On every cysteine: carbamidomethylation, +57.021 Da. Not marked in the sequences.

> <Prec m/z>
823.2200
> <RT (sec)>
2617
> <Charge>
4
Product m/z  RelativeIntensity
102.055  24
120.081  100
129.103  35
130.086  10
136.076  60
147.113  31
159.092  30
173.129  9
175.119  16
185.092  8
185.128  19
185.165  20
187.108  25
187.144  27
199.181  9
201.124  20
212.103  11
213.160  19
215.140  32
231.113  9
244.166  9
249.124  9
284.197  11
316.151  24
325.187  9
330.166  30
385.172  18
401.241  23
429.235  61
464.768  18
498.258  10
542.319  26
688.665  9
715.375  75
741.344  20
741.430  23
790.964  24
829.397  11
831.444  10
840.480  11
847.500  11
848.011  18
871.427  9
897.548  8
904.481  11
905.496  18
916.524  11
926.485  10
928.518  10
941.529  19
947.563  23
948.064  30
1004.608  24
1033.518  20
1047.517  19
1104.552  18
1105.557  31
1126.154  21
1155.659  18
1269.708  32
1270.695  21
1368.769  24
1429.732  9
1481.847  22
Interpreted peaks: {"147.113": "y_1", "941.529": "y_7", "1155.659": "y_9", "1269.708": "y_10", "1368.769": "y_11", "1481.847": "y_12", "741.430": "y_12^2", "790.964": "y_13^2", "847.500": "y_14^2", "947.563": "y_16^2", "916.524": "y_24^3", "215.140": "b_2", "330.166": "b_3", "429.235": "b_4", "542.319": "b_5", "926.485": "b_9", "129.103": "y_1-H2O", "130.086": "y_1-NH3", "187.144": "a_2", "401.241": "a_4", "173.129": "internal TV-CO", "185.092": "internal PS", "185.128": "internal AI", "185.165": "internal VI-CO", "201.124": "internal TV", "213.160": "internal VI", "316.151": "internal TDV", "385.172": "internal PSEA", "498.258": "internal PSEAI", "102.055": "E immonium", "120.081": "F immonium", "136.076": "Y immonium", "159.092": "W immonium", "948.064": "y_16^2 isotope"}
Leading candidate: ITDVIPSEAINELTVLVLVNTIYFKGLWK as its M+1 isotope
ID confidence: 55%
Also possible: ITDVIPSEAIN[Deamidated]ELTVLVLVNTIYFKGLWK 35%
The 1 Da shift has two readings: isotope or deamidation.
Species: Homo sapiens

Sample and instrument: Material from Homo sapiens was analysed. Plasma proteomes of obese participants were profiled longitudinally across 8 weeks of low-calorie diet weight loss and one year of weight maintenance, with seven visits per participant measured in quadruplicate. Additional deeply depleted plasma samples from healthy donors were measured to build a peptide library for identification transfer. Sample details: material: blood plasma; clinical group: obesity; extract: undepleted plasma digest. Enzyme used for proteolysis: trypsin. Fragmentation was done with HCD.